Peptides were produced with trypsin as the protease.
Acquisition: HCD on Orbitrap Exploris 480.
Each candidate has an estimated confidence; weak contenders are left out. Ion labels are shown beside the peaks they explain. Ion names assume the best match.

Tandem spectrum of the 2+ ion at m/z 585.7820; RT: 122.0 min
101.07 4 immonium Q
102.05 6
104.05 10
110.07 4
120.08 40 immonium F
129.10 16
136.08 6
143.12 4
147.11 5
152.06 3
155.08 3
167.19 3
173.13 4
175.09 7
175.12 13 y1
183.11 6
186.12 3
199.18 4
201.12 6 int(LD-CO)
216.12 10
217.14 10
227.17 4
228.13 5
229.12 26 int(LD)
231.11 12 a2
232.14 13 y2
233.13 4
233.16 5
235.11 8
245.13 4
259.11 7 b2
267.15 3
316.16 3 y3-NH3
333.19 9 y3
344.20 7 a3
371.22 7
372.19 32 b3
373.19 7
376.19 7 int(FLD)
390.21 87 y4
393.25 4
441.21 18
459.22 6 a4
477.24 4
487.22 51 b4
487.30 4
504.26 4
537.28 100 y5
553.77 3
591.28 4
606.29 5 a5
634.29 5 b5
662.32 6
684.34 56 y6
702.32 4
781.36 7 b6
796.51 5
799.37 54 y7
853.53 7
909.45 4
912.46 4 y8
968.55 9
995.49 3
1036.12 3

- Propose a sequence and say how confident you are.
  (-17.03)-QFLDFFGTGR (99%)